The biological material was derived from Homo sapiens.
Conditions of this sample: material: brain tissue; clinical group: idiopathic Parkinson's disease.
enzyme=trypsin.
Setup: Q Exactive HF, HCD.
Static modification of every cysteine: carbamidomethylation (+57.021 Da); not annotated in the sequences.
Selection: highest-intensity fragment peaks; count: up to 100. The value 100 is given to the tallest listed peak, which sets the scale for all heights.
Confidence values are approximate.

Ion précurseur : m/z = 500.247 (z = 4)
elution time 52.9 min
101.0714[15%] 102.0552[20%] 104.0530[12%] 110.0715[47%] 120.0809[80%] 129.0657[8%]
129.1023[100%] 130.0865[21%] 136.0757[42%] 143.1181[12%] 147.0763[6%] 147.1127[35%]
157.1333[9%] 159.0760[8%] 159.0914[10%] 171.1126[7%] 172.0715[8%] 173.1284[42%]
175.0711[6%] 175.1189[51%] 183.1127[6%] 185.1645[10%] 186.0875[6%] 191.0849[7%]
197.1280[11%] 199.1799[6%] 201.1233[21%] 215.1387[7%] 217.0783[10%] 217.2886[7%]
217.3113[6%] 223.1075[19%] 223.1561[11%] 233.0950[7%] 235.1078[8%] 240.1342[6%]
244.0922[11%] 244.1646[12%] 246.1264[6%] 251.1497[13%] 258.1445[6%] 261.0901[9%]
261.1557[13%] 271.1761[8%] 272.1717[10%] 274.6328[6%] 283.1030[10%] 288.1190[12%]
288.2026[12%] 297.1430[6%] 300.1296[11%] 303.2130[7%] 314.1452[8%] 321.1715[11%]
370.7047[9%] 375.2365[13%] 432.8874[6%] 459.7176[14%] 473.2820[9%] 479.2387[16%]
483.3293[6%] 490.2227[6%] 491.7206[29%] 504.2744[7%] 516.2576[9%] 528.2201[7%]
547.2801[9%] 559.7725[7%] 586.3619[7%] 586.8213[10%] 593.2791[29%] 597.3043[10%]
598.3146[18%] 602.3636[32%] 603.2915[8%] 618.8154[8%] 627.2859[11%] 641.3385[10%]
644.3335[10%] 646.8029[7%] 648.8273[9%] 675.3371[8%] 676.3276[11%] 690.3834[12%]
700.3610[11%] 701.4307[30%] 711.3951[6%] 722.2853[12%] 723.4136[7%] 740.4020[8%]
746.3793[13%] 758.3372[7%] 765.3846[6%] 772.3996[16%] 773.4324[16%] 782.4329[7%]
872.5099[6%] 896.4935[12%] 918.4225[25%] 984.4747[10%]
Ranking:
- HINNNLSSSLGDAQDEKR (confidence 0.99)
Chemical formula: C80H132N28O32
Calculated monoisotopic mass: 1996.9562 Da
Intensity explained: 24%
From protein: Protein FAM171B (FAM171B, Q6P995)
Residues: 496-513
Organism: Homo sapiens
Matched peaks:
175.12 → y1
303.21 → y2
547.28 → y4
675.34 → y5
746.38 → y6
918.42 → y8
459.72 → y8 2+
516.26 → y9 2+
559.77 → y10 2+
603.29 → y11 2+
646.80 → y12 2+
251.15 → b2
479.24 → b4
593.28 → b5
297.14 → b5 2+
223.16 → a2
240.13 → int SLG-H2O
244.09 → int GDA
258.14 → int SLG
101.07 → Q immonium
102.06 → E immonium
110.07 → H immonium